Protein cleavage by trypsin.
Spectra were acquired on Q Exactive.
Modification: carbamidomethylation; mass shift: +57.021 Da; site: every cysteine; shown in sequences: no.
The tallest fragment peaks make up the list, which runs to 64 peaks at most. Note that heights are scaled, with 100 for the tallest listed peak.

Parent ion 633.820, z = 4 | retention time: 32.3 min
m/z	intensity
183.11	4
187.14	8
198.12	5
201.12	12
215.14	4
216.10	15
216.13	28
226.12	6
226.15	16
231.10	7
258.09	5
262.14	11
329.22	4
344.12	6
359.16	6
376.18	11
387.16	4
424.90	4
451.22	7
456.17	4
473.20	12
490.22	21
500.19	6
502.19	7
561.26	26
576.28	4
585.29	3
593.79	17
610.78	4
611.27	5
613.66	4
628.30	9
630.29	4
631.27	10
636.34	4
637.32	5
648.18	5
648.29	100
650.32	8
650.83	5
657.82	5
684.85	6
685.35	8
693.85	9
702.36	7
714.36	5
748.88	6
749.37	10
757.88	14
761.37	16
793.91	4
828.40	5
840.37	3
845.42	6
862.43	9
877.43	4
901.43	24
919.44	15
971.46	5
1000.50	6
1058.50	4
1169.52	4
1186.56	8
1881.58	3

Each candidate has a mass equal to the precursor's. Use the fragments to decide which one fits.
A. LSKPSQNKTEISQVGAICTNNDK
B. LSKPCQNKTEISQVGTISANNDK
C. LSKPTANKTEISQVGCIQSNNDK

Best fit: B

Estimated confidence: 0.99
Annotation: b2-H2O at 183.11, internal TI-CO at 187.14, internal SK-H2O at 198.12, b2 at 201.12, internal TI at 215.14, internal SQ at 216.10, internal SK at 216.13, internal KP at 226.15, internal TE at 231.10, internal PC at 258.09, y2 at 262.14, b3 at 329.22, internal NND at 344.12, y3-NH3 at 359.16, y3 at 376.18, internal SANN at 387.16, y9-H2O²⁺ at 451.22, y4-NH3 at 473.20, y4 at 490.22, internal PCQN at 500.19, y5 at 561.26, b10²⁺ at 593.79, y6-H2O at 630.29, y6-NH3 at 631.27, y6 at 648.29, b12-H2O²⁺ at 684.85, b12-NH3²⁺ at 685.35, b12²⁺ at 693.85, b6 at 714.36, b13-H2O²⁺ at 748.88, b13-NH3²⁺ at 749.37, b13²⁺ at 757.88, y7 at 761.37, b7 at 828.40, y8 at 862.43, y9-H2O at 901.43, y9 at 919.44, y10-H2O at 1000.50